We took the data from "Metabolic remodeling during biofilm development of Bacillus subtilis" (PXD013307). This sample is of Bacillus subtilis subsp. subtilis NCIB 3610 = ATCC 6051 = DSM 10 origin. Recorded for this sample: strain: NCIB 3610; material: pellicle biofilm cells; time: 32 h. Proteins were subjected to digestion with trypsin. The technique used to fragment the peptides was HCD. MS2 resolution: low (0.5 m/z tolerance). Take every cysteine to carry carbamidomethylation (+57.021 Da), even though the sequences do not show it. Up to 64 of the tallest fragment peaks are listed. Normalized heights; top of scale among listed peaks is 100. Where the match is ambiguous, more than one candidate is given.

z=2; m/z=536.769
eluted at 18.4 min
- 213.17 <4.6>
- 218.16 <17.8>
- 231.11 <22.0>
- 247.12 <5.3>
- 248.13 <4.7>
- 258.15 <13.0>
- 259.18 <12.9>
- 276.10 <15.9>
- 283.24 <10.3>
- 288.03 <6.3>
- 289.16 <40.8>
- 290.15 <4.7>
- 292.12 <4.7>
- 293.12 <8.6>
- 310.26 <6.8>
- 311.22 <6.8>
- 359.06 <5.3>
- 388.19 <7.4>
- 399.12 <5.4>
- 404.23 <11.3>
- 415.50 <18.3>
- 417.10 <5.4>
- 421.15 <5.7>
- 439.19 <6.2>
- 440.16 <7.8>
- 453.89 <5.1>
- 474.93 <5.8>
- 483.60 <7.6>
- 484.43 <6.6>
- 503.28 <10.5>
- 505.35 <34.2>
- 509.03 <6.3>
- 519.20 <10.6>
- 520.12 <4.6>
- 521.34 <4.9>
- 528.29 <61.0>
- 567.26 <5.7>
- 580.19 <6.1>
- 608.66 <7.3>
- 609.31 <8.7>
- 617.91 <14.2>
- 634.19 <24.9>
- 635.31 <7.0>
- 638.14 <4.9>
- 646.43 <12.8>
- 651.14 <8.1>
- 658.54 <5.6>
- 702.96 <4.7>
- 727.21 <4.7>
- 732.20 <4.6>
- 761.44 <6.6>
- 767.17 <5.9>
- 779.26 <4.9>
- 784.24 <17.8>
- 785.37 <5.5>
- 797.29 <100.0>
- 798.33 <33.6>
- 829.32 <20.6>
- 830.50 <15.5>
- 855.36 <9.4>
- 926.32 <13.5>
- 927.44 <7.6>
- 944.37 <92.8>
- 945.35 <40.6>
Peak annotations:
218.16	y2
289.16	y3
404.23	y4
505.35	y5
634.19	y6
797.29	y7
399.12	y7++
944.37	y8
276.10	b2
439.19	b3
784.24	b6
855.36	b7
926.32	b8
779.26	y7-H2O
258.15	b2-H2O
421.15	b3-H2O
767.17	b6-NH3
635.31	y6 iso1
785.37	b6 iso1
798.33	y7 iso1
945.35	y8 iso1
Peptide call: KFYETDAAK, probability 99%
Modifications: none
Calculated mass: 1071.5237 Da
Share of listed intensity explained: 56%
Bond coverage: 8 of 8
Source protein: Stage II sporulation protein Q (spoIIQ, P71044)
Taxon: Bacillus subtilis
Precursor neutral mass: 1071.523 Da
Residues the ladder does not order: none